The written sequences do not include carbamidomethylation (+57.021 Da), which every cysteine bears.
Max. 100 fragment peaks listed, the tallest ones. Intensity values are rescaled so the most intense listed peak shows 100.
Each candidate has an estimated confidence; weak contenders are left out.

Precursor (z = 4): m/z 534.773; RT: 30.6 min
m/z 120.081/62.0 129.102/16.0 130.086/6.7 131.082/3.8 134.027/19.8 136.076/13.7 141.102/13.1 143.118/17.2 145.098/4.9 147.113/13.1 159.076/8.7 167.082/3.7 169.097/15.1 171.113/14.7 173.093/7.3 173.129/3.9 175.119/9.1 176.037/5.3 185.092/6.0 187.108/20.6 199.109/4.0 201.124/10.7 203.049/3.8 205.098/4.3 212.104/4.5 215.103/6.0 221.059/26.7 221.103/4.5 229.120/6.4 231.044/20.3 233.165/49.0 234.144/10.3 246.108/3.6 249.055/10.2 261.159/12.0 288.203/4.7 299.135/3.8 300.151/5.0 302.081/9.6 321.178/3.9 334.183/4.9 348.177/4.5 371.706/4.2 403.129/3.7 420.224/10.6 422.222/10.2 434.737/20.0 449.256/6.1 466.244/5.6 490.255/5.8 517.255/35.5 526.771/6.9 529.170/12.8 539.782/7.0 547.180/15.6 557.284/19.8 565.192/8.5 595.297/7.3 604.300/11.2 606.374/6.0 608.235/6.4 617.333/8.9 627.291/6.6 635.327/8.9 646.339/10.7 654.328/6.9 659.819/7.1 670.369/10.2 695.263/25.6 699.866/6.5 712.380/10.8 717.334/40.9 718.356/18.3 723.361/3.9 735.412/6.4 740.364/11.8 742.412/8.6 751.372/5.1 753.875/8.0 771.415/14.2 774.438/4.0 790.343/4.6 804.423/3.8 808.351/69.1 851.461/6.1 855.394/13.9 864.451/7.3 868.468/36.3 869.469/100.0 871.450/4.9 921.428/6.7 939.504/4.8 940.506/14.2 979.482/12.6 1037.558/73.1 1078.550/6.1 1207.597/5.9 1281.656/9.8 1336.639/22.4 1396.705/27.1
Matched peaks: imm. F 120.081 | y1-H2O 129.102 | y1-NH3 130.086 | y1 147.113 | y2 234.144 | y3 321.178 | y13+++ 466.244 | b11-H2O++ 604.300 | b5 627.291 | y6 646.339 | a6 712.380 | b6 740.364 | y7 774.438 | y16++ 869.469 | b11-H2O 1207.597 | y12-H2O 1281.656 | y13 1396.705
Best candidate: FNHN(deam)LLPSETAHKPDLSSK (prob. 50%) or FN(deam)HNLLPSETAHKPDLSSK (prob. 20%) or something else (prob. 30%)

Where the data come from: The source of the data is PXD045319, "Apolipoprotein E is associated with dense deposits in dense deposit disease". The material is from Homo sapiens. The sample: material: laser-microdissected glomeruli (FFPE kidney biopsy). Proteolysis: trypsin.